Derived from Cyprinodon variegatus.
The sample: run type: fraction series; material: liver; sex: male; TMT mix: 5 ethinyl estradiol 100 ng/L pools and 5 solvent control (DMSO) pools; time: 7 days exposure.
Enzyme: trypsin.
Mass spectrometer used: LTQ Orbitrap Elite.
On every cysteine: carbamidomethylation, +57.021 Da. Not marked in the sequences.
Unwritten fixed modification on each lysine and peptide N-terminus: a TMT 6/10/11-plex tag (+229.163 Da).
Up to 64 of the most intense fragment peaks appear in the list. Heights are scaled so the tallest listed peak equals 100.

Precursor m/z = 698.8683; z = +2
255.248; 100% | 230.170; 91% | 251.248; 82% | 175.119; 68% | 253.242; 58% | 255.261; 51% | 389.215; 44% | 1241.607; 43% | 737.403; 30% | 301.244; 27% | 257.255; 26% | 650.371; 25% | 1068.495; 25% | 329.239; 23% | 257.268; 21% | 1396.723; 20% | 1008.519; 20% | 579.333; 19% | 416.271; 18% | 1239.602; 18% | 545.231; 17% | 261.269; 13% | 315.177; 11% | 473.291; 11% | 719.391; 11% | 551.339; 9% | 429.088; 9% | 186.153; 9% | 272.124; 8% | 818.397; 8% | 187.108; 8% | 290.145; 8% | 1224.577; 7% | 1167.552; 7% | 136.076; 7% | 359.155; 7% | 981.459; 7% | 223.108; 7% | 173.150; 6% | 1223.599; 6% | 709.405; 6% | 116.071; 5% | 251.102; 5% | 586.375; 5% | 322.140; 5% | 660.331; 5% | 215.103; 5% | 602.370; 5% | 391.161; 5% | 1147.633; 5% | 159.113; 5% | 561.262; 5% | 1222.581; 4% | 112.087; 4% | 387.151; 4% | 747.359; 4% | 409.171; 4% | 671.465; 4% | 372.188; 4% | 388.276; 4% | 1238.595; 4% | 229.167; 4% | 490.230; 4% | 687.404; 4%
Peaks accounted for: 112.087 (imm(R-NH3)), 136.076 (imm(Y)), 175.119 (y1), 230.170 (cleaved tag), 272.124 (int(VGD)), 290.145 (y2), 301.244 (a1), 322.140 (int(SYA)), 329.239 (b1), 359.155 (int(SVGD)), 372.188 (y3-NH3), 387.151 (int(GDVD)), 388.276 (a2), 389.215 (y3), 409.171 (int(SYAS)), 416.271 (b2), 551.339 (a3), 561.262 (y5), 579.333 (b3), 650.371 (b4), 660.331 (y6), 709.405 (a5), 719.391 (b5-H2O), 737.403 (b5), 747.359 (y7), 818.397 (y8), 981.459 (y9), 1008.519 (b8), 1068.495 (y10), 1396.723 (p)
Ranked matches:
1) VSYASVGDVDR (0.99)
Formula: C57[13C]4H98N15[15N]O21
Theoretical neutral mass: 1395.7197 Da
Error: +1.7 ppm
Share of listed intensity explained: 48%
Backbone bonds with an ion: 9 of 10
Species: Cyprinodon variegatus
Precursor neutral mass: 1395.722 Da
Residues the ladder does not order: G7-D8